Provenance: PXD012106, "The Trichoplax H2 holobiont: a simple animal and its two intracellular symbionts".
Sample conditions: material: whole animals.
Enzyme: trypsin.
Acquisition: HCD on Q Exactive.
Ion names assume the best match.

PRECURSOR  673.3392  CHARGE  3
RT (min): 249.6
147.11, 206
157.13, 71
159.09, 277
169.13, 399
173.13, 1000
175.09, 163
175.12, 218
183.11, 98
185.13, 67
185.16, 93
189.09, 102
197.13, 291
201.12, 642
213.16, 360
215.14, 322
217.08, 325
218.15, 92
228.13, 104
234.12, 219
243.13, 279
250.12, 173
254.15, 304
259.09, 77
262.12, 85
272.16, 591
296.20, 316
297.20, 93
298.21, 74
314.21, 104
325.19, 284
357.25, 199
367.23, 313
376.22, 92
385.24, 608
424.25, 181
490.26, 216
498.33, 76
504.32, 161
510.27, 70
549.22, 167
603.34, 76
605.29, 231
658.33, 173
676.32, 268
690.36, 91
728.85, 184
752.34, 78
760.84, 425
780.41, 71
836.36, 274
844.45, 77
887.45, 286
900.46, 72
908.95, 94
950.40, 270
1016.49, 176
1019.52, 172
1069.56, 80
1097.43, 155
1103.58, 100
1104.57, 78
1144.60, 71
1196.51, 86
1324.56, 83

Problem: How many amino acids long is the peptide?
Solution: Length: 20 residues.

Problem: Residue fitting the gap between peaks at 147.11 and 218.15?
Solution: It works out to 71.04, which fits alanine (A) (residue mass 71.04).

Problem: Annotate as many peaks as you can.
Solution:
- 147.11: y1 +K
- 218.15: y2 +A
- 376.22: y4 +TG
- 490.26: y5 +N
- 605.29: y6 +D
- 676.32: y7 +A
- 836.36: y8 +C(+57.02)
- 950.40: y9 +N
- 1097.43: y10 +M(+15.99)
- 549.22: y10++
- 1196.51: y11 +V
- 1324.56: y13 +GA
- 760.84: y15++ +PV
- 201.12: b2 +IS
- 314.21: b3 +L
- 385.24: b4 +A
- 498.33: b5 +L
- 728.85: y15-CH4SO++
- 752.34: y15-NH3++
- 183.11: b2-H2O
- 296.20: b3-H2O
- 367.23: b4-H2O
- 173.13: a2
- 357.25: a4
- 157.13: internal LA-CO
- 169.13: internal PV-CO
- 185.13: internal LA
- 197.13: internal PV
- 228.13: internal VGA
- 254.15: internal PVG
- 272.16: internal SLA
- 298.21: internal LAL
- 325.19: internal PVGA
- 424.25: internal PVGAV

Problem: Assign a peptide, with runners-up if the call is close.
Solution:
1. ISLALPVGAVM(+15.99)NC(+57.02)ADNTGAK (confidence 99%)

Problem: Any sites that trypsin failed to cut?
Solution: None were missed.

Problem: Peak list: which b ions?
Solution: b2, b3, b4 and b5.

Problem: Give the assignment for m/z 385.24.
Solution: The annotation at m/z 385.24 is b4, which stands for the first 4 residues (ISLA), charge 1+.

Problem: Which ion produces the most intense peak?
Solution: That's a2 at m/z 173.13, in other words the first 2 residues (IS), charge 1+, minus CO.